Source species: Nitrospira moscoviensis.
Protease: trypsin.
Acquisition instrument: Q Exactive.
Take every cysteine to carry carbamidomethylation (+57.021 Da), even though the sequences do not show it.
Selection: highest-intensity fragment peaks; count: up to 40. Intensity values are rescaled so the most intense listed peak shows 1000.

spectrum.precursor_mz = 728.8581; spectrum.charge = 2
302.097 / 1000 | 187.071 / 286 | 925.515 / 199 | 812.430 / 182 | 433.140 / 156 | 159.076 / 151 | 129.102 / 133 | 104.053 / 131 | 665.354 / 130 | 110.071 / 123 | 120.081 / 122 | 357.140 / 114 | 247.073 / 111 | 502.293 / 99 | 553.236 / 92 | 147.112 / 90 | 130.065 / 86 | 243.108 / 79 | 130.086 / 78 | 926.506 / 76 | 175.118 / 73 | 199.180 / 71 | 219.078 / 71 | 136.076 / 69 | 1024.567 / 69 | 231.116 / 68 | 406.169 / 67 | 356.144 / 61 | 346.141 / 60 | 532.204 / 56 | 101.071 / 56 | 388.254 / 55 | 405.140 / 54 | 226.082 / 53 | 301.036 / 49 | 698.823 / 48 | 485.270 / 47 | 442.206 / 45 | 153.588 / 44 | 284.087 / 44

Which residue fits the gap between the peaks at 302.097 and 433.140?
The gap comes to 131.043. The residue that fits is methionine (M), residue mass 131.040.

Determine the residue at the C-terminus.
Lysine, symbol K.

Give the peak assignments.
y1 +K: 147.112
y3 +QI: 388.254
y4 +N: 502.293
y5 +Y: 665.354
y6 +F: 812.430
y7 +I: 925.515
y8 +V: 1024.567
b2 +DA: 187.071
b3 +D: 302.097
b4 +M: 433.140
b5 +V: 532.204
y1-H2O: 129.102
y1-NH3: 130.086
y4-NH3: 485.270
b3-H2O: 284.087
a2: 159.076
a4: 405.140
internal-DM-CO: 219.078
internal-MV: 231.116
internal-NQ: 243.108
internal-DM: 247.073
internal-DMV: 346.141
internal-YNQ: 406.169
internal-FYNQ: 553.236
Q immonium: 101.071
M immonium: 104.053
F immonium: 120.081
Y immonium: 136.076

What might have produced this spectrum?
DADMVIFYNQIK, 0.99

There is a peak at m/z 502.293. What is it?
m/z 502.293: y4, the last 4 residues (NQIK), charge 1+.

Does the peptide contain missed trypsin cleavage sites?
Missed cleavages: none.